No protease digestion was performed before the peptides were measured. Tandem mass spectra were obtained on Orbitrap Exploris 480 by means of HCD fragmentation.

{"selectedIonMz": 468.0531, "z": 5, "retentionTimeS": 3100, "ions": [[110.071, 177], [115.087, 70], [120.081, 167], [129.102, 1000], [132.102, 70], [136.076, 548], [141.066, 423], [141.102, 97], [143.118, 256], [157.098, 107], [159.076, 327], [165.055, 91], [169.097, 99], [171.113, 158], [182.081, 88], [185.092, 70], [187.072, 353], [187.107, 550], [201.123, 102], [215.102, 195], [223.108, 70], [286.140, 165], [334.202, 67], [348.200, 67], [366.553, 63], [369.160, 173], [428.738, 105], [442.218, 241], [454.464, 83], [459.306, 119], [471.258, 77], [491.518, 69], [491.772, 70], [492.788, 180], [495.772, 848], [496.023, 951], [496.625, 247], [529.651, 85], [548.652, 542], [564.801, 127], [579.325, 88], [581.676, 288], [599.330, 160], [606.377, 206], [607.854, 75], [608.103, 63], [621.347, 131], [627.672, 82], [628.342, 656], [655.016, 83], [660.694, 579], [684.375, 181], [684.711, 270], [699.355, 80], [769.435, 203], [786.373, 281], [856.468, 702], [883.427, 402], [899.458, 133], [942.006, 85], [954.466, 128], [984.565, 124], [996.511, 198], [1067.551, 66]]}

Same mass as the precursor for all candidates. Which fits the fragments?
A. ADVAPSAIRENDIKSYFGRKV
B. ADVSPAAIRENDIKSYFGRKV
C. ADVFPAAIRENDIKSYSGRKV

Answer: A
b and y ions with a match: 15 for A, 12 for B and 6 for C.

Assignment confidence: 99%
Fragment matches:
y4 459.306
y5 606.377
y6 769.435
y7 856.468
y7++ 428.738
y8 984.565
y8++ 492.788
y9+++ 366.553
y15+++ 599.330
y16++ 942.006
y16+++ 628.342
y17+++ 660.694
y18+++ 684.375
b2 187.072
b3 286.140
a2 159.076
int NDIK 471.258
immonium F 120.081
immonium Y 136.076
y18+++ iso1 684.711